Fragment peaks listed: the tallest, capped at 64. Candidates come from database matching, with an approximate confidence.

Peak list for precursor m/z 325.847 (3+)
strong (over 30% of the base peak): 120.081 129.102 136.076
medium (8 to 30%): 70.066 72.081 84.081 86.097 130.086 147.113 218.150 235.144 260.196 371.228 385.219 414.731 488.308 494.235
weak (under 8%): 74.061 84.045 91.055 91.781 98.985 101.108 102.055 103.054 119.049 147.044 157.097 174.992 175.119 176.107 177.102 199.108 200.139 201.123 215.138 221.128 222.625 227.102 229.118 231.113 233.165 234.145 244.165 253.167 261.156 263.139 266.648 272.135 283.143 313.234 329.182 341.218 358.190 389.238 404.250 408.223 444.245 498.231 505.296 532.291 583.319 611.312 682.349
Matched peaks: 70.066 = immonium P, 74.061 = y1++, 84.045 = immonium E-H2O, 84.081 = immonium K-NH3, 86.097 = immonium L/I, 101.108 = immonium K, 102.055 = immonium E, 120.081 = immonium F, 129.102 = y1-H2O, 130.086 = y1-NH3, 147.113 = y1, 200.139 = y2-H2O, 201.123 = y2-NH3, 218.150 = y2, 222.625 = y4++, 233.165 = a2, 261.156 = b2, 266.648 = b4++, 329.182 = y3-H2O, 358.190 = y6++, 385.219 = int(LRD), 414.731 = y7++, 444.245 = y4, 498.231 = int(RDPE), 532.291 = b4
Best hit: FLRDPEAK
ID confidence: 99%
Explained intensity: 55% | Bonds covered: 5 of 7 | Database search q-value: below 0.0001 | Source protein: Tubby-related protein 1 (Tulp1, Q9Z273) | Residues: 86-93 | Organism: Mus musculus | Neutral mass: 974.519 Da | Stretches of unproven order: R3-D4, P5-E6

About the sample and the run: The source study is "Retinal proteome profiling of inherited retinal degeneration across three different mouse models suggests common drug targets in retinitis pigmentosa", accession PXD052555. The origin of the sample is Mus musculus. For digestion, trypsin was used. MS2 spectra: HCD, acquired on Q Exactive.